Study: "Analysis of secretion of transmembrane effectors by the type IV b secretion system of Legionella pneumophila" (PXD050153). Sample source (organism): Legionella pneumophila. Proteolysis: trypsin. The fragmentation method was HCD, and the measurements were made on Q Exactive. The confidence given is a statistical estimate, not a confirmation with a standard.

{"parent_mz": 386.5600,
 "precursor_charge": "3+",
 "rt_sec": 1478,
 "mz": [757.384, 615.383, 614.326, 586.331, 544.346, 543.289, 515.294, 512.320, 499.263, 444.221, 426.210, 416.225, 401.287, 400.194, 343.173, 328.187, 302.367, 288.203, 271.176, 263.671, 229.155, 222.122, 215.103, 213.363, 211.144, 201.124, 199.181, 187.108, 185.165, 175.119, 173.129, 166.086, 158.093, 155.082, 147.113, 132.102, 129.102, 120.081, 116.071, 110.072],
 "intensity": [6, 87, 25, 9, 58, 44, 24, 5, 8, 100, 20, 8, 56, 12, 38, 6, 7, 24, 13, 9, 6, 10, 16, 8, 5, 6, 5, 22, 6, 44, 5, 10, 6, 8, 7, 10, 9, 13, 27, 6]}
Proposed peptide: RADTVAE[Methyl]ILR
Probability: 90%
PTMs: methylation on E7 | Calculated mass: 1156.6564 Da | Mass error: +1.5 ppm | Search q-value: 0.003 | Protein: Peptidoglycan-associated lipoprotein (pal, P26493)
Interpreted peaks: 158.093 y1-NH3, 173.129 internal-TV-CO, 175.119 y1, 187.108 internal-AE[Methyl]-CO, 201.124 internal-TV, 215.103 internal-AE[Methyl], 263.671 y4-H2O++, 271.176 y2-NH3, 288.203 y2, 328.187 internal-AE[Methyl]I, 343.173 b3, 401.287 y3, 416.225 a4, 426.210 b4-H2O, 444.221 b4, 515.294 a5, 543.289 b5, 544.346 y4, 586.331 a6, 614.326 b6, 615.383 y5, 757.384 b7